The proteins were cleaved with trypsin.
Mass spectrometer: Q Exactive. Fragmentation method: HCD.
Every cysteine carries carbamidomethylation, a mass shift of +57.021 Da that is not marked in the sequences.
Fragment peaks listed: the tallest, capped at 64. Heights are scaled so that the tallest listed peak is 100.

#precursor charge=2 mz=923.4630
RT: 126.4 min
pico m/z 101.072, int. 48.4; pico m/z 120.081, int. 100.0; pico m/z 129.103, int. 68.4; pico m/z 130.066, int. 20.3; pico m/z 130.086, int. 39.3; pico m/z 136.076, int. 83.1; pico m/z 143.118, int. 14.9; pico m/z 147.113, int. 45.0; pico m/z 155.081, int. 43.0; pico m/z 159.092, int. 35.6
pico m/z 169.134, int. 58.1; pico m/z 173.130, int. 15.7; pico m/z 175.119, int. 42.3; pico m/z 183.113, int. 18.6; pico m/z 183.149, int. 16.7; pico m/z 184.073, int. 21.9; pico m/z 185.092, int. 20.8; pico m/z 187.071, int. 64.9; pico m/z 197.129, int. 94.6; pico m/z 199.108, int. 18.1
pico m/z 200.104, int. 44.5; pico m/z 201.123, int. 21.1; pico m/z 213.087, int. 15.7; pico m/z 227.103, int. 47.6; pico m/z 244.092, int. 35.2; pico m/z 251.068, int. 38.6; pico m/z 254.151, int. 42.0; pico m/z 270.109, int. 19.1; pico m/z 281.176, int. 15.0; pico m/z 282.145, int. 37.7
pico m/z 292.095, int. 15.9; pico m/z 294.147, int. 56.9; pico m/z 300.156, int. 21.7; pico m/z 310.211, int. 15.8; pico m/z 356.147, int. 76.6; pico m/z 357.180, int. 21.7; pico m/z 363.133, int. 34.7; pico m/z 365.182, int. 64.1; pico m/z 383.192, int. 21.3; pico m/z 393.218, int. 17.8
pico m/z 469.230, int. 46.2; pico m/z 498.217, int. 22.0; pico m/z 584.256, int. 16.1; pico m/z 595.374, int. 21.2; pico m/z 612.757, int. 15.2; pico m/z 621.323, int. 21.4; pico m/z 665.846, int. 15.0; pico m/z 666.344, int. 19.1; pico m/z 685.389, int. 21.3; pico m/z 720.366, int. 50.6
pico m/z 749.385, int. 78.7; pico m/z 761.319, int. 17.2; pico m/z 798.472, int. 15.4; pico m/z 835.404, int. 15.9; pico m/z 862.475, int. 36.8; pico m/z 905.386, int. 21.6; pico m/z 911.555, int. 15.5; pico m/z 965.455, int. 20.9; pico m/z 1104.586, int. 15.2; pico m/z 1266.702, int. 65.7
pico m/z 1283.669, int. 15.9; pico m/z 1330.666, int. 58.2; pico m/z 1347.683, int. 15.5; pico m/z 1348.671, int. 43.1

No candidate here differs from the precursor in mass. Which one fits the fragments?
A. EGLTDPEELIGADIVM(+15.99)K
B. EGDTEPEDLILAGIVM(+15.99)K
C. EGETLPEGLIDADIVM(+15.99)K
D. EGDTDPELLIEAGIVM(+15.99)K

A, sequence EGLTDPEELIGADIVM(+15.99)K. Matched b and y ions by option: 11 for A, 4 for B, 5 for C and 4 for D.

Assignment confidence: near certain
Explained peaks: 129.103 (y1-H2O), 130.086 (y1-NH3), 147.113 (y1), 187.071 (b2), 244.092 (internal-GAD), 282.145 (b3-H2O), 294.147 (y2), 300.156 (b3), 356.147 (internal-PEE), 383.192 (b4-H2O), 393.218 (y3), 469.230 (internal-PEEL), 498.217 (b5-H2O), 621.323 (y5), 665.846 (y12^2), 666.344 (y12^2+i), 685.389 (y7-CH4SO), 749.385 (y7), 798.472 (y8-CH4SO), 862.475 (y8), 911.555 (y9-CH4SO), 1104.586 (y10), 1330.666 (y12)